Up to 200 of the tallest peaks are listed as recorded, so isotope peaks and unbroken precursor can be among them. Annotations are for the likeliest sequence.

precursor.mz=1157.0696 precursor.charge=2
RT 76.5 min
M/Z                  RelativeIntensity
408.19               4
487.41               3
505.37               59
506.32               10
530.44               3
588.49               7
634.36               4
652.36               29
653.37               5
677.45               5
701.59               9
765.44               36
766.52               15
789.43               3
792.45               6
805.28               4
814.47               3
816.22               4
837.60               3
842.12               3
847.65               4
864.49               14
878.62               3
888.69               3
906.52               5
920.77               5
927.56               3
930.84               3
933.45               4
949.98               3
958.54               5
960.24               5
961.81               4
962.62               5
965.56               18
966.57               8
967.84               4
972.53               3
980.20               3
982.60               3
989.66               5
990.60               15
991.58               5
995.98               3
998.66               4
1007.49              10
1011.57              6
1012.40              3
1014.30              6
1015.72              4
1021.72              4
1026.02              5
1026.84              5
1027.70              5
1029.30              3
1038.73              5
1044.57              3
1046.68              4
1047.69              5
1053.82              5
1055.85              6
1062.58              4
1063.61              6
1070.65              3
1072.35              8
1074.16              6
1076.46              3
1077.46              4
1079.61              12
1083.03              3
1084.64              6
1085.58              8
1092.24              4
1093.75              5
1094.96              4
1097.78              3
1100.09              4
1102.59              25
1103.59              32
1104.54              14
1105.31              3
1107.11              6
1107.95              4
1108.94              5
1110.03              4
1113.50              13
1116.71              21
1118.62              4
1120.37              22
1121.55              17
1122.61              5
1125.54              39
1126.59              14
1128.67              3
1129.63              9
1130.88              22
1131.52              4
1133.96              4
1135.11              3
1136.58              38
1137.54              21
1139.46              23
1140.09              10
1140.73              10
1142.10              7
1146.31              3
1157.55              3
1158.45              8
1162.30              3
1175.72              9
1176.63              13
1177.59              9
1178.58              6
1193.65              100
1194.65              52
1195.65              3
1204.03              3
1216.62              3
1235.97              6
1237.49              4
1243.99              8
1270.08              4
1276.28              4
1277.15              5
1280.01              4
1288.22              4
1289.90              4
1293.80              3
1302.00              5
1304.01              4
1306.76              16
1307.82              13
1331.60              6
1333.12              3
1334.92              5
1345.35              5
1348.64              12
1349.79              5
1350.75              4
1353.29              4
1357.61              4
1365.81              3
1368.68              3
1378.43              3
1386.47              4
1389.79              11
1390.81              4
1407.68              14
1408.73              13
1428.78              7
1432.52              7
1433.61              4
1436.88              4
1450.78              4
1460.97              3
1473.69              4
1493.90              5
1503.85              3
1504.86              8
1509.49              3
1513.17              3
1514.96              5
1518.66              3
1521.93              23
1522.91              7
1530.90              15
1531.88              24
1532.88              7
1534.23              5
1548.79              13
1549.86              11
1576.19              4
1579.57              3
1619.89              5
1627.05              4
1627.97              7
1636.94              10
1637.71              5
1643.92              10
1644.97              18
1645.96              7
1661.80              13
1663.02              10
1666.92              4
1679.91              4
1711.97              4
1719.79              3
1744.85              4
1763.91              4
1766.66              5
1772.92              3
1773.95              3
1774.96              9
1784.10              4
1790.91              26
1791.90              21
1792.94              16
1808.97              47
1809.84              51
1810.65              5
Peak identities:
y4 408.19
y5 505.37
y5 iso1 506.32
y6-18 634.36
y6 652.36
y6 iso1 653.37
b6 677.45
y7 765.44
y7 iso1 766.52
b7 792.45
y8 864.49
b8 906.52
y9 965.56
y9 iso1 966.57
b9-17 990.60
b9-17 iso1 991.58
b9 1007.49
y10-17 1062.58
y20(2+) 1072.35
y10 1079.61
b10-18 1102.59
b10-17 1103.59
b10-17 iso1 1104.54
y11-18 1118.62
y11 1136.58
y11 iso1 1137.54
y12-18 1175.72
y12-17 1176.63
y12 1193.65
y12 iso1 1194.65
b12-18 1216.62
y13 1306.76
y13 iso1 1307.82
b13-17 1331.60
b13 1348.64
b13 iso1 1349.79
y14-18 1389.79
y14 1407.68
y14 iso1 1408.73
y15-18 1503.85
y15 1521.93
y15 iso1 1522.91
b15 1548.79
b15 iso1 1549.86
y16 1636.94
b16-18 1643.92
b16 1661.80
b17-18 1790.91
b17 1808.97
b17 iso1 1809.84
Candidate sequences:
1. GLVEMFDNTIGGNTVLM(ox)PFGGK 0.99
Modified residues: oxidation on M17; Elemental formula: C102H161N25O32S2; Calculated monoisotopic mass: 2312.1181 Da; Precursor error: +2.8 ppm

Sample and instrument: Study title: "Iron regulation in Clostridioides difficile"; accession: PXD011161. Source species: Clostridioides difficile 050-P50-2011. The study examines how Clostridioides difficile adapts to iron limitation and what role the ferric uptake regulator Fur plays, using transcriptomics, proteomics and metabolomics. Wild type and a fur mutant were grown in minimal medium with low (0.2 µM) or high (15 µM) iron and harvested in exponential phase. Sample conditions: material: cells (cytoplasmic proteome); genotype: wild type; treatment: low iron; dose: 0.2 µM iron; time: exponential growth phase; medium: Clostridium difficile minimal medium (CDMM). The peptides result from digestion with trypsin. Fragment spectra were generated by CID and measured on LTQ Orbitrap Elite. Fragment tolerance: 0.5 m/z.